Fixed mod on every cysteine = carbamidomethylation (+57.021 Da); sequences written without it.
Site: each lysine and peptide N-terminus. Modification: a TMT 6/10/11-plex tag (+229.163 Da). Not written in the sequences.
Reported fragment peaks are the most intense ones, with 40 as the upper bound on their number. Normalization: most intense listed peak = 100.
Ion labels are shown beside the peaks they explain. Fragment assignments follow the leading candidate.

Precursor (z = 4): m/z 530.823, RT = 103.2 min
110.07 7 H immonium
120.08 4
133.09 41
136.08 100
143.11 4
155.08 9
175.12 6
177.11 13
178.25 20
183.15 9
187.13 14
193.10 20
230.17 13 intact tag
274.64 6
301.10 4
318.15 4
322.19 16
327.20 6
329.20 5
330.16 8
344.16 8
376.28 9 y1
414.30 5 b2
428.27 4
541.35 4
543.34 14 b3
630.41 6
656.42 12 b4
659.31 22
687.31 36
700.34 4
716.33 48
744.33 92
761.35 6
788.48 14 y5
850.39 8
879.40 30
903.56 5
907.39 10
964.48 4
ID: ALELLAQINHPEVSK
Certainty: 90%
Modified residues: only the fixed ones | Chemical formula: C90[13C]8H164N22[15N]2O27 | Explained intensity: 11% | Bonds covered: 5 of 14 | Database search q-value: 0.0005 | Neutral mass: 2119.263 Da

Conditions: The sample was prepared from Desulfitobacterium hafniense DCB-2. Cell pellets sonicated, SDS-solubilised, FASP digestion with Lys-C/trypsin, TMT10plex labelling, pooled, OFF-Gel fractionation into 12 fractions; nano RP C18 LC on Orbitrap Fusion Lumos, top-speed DDA with HCD. Conditions of this sample: strain: DCB-2; material: cells; extract: OFF-Gel peptide fraction; fraction: 05. Proteins were subjected to digestion with trypsin. Run on Orbitrap Fusion Lumos, fragmented with HCD.